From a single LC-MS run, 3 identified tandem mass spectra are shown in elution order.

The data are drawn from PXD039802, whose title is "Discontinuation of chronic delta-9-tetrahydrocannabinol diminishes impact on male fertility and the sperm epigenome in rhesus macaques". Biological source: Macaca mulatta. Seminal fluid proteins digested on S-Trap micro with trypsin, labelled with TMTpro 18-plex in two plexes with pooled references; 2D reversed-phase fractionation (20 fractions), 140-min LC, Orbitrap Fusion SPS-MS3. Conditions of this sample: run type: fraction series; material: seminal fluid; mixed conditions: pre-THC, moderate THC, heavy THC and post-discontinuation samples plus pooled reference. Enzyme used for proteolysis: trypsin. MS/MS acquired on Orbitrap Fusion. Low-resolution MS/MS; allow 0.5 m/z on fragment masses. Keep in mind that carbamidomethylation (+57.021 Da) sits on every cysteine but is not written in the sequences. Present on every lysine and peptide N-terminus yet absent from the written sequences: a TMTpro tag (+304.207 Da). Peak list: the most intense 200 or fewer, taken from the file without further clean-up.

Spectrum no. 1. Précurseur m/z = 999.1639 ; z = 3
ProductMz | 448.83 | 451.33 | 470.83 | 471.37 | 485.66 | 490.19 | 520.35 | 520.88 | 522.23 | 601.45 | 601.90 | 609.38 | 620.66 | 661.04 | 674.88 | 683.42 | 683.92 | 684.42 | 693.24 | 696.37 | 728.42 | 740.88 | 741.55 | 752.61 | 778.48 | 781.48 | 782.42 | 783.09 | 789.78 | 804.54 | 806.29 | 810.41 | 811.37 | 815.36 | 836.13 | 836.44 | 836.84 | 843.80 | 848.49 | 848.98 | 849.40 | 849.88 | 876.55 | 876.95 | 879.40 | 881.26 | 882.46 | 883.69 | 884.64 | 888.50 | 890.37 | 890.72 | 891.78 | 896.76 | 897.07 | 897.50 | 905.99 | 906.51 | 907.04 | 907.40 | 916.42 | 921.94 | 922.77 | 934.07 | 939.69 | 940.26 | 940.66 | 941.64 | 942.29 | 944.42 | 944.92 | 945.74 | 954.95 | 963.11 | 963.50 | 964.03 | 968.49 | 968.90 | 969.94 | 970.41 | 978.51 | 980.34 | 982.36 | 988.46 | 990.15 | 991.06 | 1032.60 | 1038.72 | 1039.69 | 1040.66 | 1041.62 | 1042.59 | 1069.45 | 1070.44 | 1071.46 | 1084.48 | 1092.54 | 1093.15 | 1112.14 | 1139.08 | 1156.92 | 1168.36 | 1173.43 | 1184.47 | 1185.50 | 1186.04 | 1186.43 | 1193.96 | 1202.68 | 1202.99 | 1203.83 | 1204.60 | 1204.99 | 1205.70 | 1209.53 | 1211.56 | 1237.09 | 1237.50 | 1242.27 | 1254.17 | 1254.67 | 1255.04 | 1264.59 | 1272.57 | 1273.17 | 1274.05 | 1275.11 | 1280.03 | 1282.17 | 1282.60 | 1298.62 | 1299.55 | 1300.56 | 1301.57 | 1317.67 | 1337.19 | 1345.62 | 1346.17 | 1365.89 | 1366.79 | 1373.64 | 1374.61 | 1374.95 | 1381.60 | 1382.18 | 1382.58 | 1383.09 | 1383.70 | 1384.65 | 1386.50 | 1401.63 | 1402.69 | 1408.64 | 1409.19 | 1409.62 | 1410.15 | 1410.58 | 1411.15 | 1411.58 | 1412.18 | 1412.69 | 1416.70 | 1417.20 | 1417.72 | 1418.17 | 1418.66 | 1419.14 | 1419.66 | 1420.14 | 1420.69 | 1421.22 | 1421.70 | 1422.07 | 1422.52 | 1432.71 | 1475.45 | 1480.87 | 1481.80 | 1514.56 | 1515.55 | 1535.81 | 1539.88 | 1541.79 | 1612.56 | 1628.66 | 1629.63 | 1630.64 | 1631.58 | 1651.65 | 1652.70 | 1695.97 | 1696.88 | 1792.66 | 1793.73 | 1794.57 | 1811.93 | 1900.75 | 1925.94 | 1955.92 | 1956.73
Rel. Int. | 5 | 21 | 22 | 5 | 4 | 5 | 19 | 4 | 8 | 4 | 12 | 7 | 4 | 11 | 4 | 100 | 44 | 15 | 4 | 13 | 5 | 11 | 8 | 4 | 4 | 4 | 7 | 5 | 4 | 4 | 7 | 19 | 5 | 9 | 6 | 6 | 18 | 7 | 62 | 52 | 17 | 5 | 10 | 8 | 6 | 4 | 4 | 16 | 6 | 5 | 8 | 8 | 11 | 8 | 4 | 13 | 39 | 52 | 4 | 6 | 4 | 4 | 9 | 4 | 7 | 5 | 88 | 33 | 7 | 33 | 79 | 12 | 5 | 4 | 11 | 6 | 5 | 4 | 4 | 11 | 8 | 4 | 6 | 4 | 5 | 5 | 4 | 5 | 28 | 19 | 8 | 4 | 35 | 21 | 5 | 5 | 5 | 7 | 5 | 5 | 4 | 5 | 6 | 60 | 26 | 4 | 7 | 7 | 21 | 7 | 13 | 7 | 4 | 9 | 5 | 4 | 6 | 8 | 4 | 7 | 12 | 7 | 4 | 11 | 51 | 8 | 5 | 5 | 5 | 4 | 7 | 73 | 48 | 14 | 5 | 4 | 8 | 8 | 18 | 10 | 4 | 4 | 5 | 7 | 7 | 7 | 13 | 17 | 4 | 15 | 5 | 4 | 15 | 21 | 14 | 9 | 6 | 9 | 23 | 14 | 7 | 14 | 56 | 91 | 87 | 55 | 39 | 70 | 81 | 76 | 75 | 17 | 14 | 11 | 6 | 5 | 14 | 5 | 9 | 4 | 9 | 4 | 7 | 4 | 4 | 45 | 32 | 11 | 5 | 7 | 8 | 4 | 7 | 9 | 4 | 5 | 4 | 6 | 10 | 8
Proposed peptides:
1) GCSSNCVDDSQDYYVGKK with an M+1 precursor: 99%
Explained intensity: 36%
Peak assignments: 451.33: y1 | 470.83: y3++ | 520.35: y4++ | 522.23: b2 | 601.90: y5++ | 609.38: b3 | 683.42: y6++ | 696.37: b4 | 740.88: y7++ | 810.41: b5 | 811.37: b5 isotope | 815.36: b12++ | 848.49: y9++ | 883.69: y2 | 884.64: y2 isotope | 896.76: b13++ | 905.99: y10++ | 940.66: y3 | 941.64: y3 isotope | 963.50: y11++ | 970.41: b6 | 1039.69: y4 | 1040.66: y4 isotope | 1069.45: b7 | 1070.44: b7 isotope | 1093.15: y13++ | 1184.47: b8 | 1185.50: b8 isotope | 1202.68: y5 | 1237.50: y16++ | 1272.57: b17++ | 1299.55: b9 | 1300.56: b9 isotope | 1365.89: y6 | 1366.79: y6 isotope | 1386.50: b10 | 1480.87: y7 | 1481.80: y7 isotope | 1514.56: b11 | 1515.55: b11 isotope | 1629.63: b12 | 1630.64: b12 isotope | 1695.97: y9 | 1696.88: y9 isotope | 1792.66: b13 | 1793.73: b13 isotope | 1925.94: y11

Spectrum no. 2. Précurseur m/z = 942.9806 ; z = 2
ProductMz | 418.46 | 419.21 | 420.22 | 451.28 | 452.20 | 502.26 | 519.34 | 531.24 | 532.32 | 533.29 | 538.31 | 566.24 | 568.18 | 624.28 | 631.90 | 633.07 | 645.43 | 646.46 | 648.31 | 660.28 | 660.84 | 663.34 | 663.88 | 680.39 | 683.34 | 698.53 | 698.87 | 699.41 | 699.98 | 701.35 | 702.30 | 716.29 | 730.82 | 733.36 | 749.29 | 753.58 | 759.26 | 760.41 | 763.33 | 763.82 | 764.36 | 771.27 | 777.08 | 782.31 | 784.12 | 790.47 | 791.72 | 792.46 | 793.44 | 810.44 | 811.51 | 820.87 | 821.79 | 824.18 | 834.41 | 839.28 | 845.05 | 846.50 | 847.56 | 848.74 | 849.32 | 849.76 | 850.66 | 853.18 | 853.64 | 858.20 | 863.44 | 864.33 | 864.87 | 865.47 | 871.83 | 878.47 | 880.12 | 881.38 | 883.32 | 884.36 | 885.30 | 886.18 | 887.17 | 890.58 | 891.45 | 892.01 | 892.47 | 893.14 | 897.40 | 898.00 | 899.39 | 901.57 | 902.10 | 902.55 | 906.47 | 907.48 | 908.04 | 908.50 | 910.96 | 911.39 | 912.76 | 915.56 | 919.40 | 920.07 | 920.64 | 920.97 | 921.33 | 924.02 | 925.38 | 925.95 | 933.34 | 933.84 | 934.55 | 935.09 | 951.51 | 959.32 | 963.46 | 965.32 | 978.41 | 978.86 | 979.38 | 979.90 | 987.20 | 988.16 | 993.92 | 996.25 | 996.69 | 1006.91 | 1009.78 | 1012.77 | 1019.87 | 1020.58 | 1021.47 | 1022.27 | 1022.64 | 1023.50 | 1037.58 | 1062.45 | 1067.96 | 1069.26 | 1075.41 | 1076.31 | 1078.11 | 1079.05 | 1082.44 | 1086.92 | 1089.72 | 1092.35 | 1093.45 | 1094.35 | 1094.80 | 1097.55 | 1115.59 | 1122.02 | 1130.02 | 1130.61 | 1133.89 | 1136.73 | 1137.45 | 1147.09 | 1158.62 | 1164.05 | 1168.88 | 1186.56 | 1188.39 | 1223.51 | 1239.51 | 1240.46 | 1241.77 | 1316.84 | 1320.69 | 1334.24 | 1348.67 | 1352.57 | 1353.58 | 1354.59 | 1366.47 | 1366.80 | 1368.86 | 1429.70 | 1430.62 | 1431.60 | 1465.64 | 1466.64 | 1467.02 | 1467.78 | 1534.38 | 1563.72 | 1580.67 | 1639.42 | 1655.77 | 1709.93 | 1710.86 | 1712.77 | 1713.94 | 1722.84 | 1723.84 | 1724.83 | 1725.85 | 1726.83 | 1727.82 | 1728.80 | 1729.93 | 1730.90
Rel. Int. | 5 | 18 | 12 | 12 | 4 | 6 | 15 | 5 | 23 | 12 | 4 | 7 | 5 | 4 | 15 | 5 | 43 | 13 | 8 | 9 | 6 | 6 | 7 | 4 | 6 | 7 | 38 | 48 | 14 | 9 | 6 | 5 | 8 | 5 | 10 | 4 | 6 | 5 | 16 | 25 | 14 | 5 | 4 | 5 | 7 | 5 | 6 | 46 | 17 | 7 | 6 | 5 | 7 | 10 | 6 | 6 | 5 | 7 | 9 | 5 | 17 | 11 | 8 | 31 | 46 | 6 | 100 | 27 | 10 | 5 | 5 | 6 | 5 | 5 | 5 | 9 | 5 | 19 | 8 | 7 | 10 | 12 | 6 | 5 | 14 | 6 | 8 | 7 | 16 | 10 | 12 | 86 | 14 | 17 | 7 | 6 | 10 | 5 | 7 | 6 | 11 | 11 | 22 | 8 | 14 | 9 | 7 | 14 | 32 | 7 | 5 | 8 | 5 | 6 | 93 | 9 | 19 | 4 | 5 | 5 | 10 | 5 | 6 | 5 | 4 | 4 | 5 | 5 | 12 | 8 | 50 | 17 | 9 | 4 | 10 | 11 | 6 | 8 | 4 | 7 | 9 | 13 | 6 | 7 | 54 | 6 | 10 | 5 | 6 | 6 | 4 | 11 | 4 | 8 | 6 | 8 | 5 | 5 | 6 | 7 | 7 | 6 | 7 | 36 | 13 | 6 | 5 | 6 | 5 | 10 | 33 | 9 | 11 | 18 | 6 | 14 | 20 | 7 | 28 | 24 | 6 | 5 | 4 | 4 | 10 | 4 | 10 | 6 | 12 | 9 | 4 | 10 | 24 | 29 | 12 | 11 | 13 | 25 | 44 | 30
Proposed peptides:
1) NLLFN(deam)DNTECLAR: 95%
2) NLLFNDN(deam)TECLAR: 5%
Explained intensity: 32%
Peak assignments (first sequence): 419.21: b1 | 502.26: y4-NH3 | 519.34: y4 | 532.32: b2 | 645.43: b3 | 646.46: b3 isotope | 648.31: y5 | 749.29: y6 | 792.46: b4 | 793.44: b4 isotope | 863.44: y7 | 864.33: y7 isotope | 907.48: b5 | 933.84: parent-H2O++ | 978.41: y8 | 1022.64: b6 | 1023.50: b6 isotope | 1075.41: y9-H2O | 1093.45: y9 | 1094.35: y9 isotope | 1223.51: y10-NH3 | 1240.46: y10 | 1348.67: b9-H2O | 1353.58: y11 | 1354.59: y11 isotope | 1366.80: b9 | 1466.64: y12 | 1710.86: b12

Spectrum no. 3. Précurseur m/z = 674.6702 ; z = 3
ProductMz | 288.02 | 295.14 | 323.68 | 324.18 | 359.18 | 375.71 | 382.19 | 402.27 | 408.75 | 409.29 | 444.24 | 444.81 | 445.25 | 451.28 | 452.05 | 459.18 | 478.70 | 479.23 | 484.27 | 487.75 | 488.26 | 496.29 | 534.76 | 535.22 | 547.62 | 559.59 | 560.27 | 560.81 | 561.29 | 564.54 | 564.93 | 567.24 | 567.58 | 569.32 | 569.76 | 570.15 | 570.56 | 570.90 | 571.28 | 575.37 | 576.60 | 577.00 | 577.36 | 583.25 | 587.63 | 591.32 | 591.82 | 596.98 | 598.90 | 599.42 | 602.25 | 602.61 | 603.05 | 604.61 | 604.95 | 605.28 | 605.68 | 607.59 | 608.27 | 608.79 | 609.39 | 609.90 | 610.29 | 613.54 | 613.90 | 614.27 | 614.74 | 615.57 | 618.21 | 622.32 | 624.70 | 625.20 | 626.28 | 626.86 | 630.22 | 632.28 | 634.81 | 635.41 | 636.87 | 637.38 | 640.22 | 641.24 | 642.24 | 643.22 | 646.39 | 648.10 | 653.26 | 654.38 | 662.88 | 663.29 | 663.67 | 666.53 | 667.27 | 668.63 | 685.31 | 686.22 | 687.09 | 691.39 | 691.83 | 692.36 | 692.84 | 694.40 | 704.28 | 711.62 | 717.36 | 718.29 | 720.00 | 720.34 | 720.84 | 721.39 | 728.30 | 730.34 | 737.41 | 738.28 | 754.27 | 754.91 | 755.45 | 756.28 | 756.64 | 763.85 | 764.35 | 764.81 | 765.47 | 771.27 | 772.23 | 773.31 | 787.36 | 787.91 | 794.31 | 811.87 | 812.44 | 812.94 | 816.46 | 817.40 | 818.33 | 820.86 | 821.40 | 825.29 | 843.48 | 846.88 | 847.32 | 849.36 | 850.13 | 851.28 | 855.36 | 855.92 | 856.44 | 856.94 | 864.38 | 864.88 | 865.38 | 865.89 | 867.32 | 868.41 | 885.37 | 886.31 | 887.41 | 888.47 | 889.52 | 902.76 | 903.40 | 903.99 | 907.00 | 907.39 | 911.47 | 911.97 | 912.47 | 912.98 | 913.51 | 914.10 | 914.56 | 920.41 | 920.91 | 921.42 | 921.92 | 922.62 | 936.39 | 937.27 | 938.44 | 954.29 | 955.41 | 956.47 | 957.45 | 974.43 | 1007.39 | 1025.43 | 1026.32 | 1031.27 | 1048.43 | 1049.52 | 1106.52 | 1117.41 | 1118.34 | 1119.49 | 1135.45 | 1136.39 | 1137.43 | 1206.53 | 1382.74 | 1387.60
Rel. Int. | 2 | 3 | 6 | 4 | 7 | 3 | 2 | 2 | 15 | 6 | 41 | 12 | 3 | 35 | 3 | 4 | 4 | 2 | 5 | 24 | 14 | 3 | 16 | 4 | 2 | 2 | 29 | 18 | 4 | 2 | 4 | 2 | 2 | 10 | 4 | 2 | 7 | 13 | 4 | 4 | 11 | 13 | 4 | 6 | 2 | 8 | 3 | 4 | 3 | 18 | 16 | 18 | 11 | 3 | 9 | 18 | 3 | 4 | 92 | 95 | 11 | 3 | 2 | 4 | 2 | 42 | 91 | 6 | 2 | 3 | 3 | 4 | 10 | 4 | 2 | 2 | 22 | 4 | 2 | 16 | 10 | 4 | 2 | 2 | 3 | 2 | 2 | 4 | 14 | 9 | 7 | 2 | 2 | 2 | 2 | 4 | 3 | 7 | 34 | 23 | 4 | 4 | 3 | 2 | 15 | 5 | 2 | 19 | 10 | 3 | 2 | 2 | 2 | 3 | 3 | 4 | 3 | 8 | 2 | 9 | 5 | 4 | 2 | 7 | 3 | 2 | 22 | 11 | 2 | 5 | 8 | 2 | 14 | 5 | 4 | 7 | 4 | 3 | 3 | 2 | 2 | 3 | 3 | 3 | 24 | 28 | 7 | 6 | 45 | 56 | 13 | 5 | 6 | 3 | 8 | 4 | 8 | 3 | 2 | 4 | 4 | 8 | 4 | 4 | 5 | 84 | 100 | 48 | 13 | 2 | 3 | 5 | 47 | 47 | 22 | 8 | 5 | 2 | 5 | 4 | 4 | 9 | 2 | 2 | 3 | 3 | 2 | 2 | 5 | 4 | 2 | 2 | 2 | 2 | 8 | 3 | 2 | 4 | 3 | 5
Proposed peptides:
1) AAQAAVASYNMGSNSLY: 90%
Explained intensity: 25% | Cleavage: one end was not made by the enzyme
Peak assignments: 295.14: y2 | 382.19: y3 | 444.24: b7++ | 487.75: b8++ | 496.29: y4 | 560.27: b9-H2O++ | 569.32: b9++ | 575.37: b3 | 583.25: y5 | 626.28: b10++ | 640.22: y6 | 641.24: y6 isotope | 646.39: b4 | 691.83: b11++ | 717.36: b5 | 718.29: b5 isotope | 720.34: b12++ | 763.85: b13++ | 771.27: y7 | 772.23: y7 isotope | 816.46: b6 | 817.40: b6 isotope | 864.88: b15++ | 885.37: y8 | 886.31: y8 isotope | 887.41: b7 | 888.47: b7 isotope | 911.97: b16-H2O++ | 920.91: b16++ | 1048.43: y9 | 1135.45: y10 | 1136.39: y10 isotope | 1206.53: y11 | 1382.74: b11